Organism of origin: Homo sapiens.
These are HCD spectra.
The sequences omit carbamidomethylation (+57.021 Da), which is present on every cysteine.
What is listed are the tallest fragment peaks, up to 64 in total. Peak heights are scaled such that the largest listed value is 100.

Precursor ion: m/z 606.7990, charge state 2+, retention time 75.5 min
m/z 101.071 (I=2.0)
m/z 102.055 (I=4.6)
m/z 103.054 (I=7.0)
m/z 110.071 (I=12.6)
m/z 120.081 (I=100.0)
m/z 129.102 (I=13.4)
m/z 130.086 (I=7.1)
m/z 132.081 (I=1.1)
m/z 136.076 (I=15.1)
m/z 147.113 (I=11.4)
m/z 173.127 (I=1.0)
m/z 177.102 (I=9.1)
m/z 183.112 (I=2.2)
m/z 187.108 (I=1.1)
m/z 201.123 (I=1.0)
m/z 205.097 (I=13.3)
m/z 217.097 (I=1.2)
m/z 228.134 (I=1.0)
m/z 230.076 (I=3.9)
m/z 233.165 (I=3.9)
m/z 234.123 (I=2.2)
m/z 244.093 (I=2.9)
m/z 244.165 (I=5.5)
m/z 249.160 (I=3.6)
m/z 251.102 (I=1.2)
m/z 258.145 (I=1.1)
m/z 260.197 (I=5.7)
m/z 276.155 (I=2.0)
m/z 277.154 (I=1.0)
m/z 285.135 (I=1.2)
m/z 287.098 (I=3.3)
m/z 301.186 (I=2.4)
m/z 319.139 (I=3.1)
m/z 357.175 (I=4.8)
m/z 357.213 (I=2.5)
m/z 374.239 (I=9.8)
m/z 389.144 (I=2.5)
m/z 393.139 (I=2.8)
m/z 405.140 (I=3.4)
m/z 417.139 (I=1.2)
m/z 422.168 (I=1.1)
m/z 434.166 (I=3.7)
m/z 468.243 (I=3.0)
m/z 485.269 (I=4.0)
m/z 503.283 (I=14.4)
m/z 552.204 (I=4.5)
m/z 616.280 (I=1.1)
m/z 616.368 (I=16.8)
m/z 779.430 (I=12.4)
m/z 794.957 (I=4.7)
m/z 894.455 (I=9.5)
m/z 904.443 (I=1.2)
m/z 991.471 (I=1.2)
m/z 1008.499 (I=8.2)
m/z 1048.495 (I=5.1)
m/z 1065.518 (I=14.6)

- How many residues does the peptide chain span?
  10 residues.

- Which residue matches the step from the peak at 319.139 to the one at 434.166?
  The spacing comes out at 115.027. That corresponds to aspartate (D), residue mass 115.027.

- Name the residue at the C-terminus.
  Lysine [K].

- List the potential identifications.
  1) FGNDYIENLK, probability 99%

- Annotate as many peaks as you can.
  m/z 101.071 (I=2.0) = n/a
m/z 102.055 (I=4.6) = Imm-E
m/z 103.054 (I=7.0) = n/a
m/z 110.071 (I=12.6) = n/a
m/z 120.081 (I=100.0) = Imm-F
m/z 129.102 (I=13.4) = y1-H2O
m/z 130.086 (I=7.1) = y1-NH3
m/z 132.081 (I=1.1) = n/a
m/z 136.076 (I=15.1) = Imm-Y
m/z 147.113 (I=11.4) = y1
m/z 173.127 (I=1.0) = n/a
m/z 177.102 (I=9.1) = a2
m/z 183.112 (I=2.2) = n/a
m/z 187.108 (I=1.1) = n/a
m/z 201.123 (I=1.0) = n/a
m/z 205.097 (I=13.3) = b2
m/z 217.097 (I=1.2) = n/a
m/z 228.134 (I=1.0) = int. NL
m/z 230.076 (I=3.9) = int. ND
m/z 233.165 (I=3.9) = n/a
m/z 234.123 (I=2.2) = n/a
m/z 244.093 (I=2.9) = int. EN
m/z 244.165 (I=5.5) = n/a
m/z 249.160 (I=3.6) = int. YI-CO
m/z 251.102 (I=1.2) = n/a
m/z 258.145 (I=1.1) = n/a
m/z 260.197 (I=5.7) = y2
m/z 276.155 (I=2.0) = n/a
m/z 277.154 (I=1.0) = int. YI
m/z 285.135 (I=1.2) = n/a
m/z 287.098 (I=3.3) = int. GND
m/z 301.186 (I=2.4) = n/a
m/z 319.139 (I=3.1) = b3
m/z 357.175 (I=4.8) = int. IEN
m/z 357.213 (I=2.5) = y3-NH3
m/z 374.239 (I=9.8) = y3
m/z 389.144 (I=2.5) = n/a
m/z 393.139 (I=2.8) = int. NDY
m/z 405.140 (I=3.4) = n/a
m/z 417.139 (I=1.2) = b4-NH3
m/z 422.168 (I=1.1) = n/a
m/z 434.166 (I=3.7) = b4
m/z 468.243 (I=3.0) = n/a
m/z 485.269 (I=4.0) = y4-H2O
m/z 503.283 (I=14.4) = y4
m/z 552.204 (I=4.5) = n/a
m/z 616.280 (I=1.1) = n/a
m/z 616.368 (I=16.8) = y5
m/z 779.430 (I=12.4) = y6
m/z 794.957 (I=4.7) = n/a
m/z 894.455 (I=9.5) = y7
m/z 904.443 (I=1.2) = n/a
m/z 991.471 (I=1.2) = y8-NH3
m/z 1008.499 (I=8.2) = y8
m/z 1048.495 (I=5.1) = y9-NH3
m/z 1065.518 (I=14.6) = y9

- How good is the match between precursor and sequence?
  Theory gives m/z 606.7984; the error is then +1.0 ppm.

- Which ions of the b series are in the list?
  b2, b3 and b4.

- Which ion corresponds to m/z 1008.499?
  At m/z 1008.499: y8, corresponding to the last 8 residues (NDYIENLK), charge 1+.